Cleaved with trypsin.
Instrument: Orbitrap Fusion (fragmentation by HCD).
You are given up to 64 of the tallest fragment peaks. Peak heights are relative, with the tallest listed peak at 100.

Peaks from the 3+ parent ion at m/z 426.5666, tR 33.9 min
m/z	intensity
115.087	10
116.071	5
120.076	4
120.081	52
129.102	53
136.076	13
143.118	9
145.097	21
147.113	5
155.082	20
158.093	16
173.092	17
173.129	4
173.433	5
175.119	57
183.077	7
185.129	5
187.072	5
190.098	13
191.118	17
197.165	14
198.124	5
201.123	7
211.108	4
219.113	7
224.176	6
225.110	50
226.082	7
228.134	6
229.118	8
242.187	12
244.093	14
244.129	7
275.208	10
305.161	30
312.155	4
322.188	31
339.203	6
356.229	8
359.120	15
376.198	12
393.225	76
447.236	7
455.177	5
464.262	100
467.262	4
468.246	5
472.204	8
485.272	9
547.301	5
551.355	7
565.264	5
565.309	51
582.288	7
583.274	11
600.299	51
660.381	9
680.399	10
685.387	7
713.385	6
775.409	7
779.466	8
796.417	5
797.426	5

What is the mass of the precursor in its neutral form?
1276.678 Da, obtained as 3 × (m/z − 1.00728).

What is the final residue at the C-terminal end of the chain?
R = arginine.

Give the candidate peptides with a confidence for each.
KLNEDLTAAFR
Match probability: 99%
Close rivals: none

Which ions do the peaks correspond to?
175.119 (y1 +R); 322.188 (y2 +F); 393.225 (y3 +A); 464.262 (y4 +A); 565.309 (y5 +T); 242.187 (b2 +KL); 356.229 (b3 +N); 485.272 (b4 +E); 600.299 (b5 +D); 713.385 (b6 +L); 158.093 (y1-NH3); 305.161 (y2-NH3); 376.198 (y3-NH3); 447.236 (y4-NH3); 547.301 (y5-H2O); 660.381 (y6-H2O); 775.409 (y7-H2O); 224.176 (b2-H2O); 339.203 (b3-NH3); 467.262 (b4-H2O); 468.246 (b4-NH3); 582.288 (b5-H2O); 583.274 (b5-NH3); 796.417 (b7-H2O); 685.387 (a6); 145.097 (int TA-CO); 155.082 (int TA-H2O); 173.092 (int TA); 191.118 (int AF-CO); 201.123 (int DL-CO); 219.113 (int AF); 226.082 (int NE-H2O); 228.134 (int LN); 229.118 (int DL); 244.093 (int NE); 244.129 (int TAA); 359.120 (int NED); 472.204 (int LNED); 120.081 (imm F); 797.426 (b7-H2O isotope)

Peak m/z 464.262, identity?
Peak m/z 464.262 -> y4: the last 4 residues (AAFR), charge 1+.

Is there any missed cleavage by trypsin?
Yes, 1; the enzyme did not cut after K1.

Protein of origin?
V-type proton ATPase catalytic subunit A (Q39442, Beta vulgaris), residues 606 to 616.